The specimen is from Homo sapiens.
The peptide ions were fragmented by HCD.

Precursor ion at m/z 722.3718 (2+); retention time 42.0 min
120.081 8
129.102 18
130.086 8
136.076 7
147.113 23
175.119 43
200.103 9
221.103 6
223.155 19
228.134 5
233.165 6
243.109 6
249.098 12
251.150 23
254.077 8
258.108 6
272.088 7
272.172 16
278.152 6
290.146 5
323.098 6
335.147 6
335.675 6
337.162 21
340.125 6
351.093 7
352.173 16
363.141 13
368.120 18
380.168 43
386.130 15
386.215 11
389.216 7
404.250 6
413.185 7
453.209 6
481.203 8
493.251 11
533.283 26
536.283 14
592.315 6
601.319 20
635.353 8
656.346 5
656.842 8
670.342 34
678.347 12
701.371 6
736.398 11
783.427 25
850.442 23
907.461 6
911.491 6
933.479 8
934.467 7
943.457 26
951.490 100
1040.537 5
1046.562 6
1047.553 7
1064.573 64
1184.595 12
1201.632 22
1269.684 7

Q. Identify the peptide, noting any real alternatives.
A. [+43.0058]-AQHLTNTVFVDR
Confidence: 0.99
Runners-up: -

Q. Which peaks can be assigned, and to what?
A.
imm(F) 120.08
y1 175.12
internal HL-CO 223.16
b2 243.11
internal HL 251.15
y2 290.15
a3 352.17
b3-NH3 363.14
b3 380.17
y3 389.22
b4 493.25
y4 536.28
y10-H2O^2 592.32
y10^2 601.32
y5 635.35
y11-H2O^2 656.35
y11-NH3^2 656.84
y6 736.40
y7 850.44
y8-H2O 933.48
y8-NH3 934.47
y8 951.49
y9-H2O 1046.56
y9-NH3 1047.55
y9 1064.57
y10 1201.63

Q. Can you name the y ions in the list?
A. y1, y2, y3, y4, y5, y6, y7, y8, y9 and y10.

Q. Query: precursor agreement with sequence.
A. The computed m/z is 722.3706; the error is therefore +1.7 ppm.

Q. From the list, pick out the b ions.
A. b2, b3 and b4.

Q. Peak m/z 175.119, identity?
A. Assignment for m/z 175.119: y1, i.e. the last residue (R), charge 1+.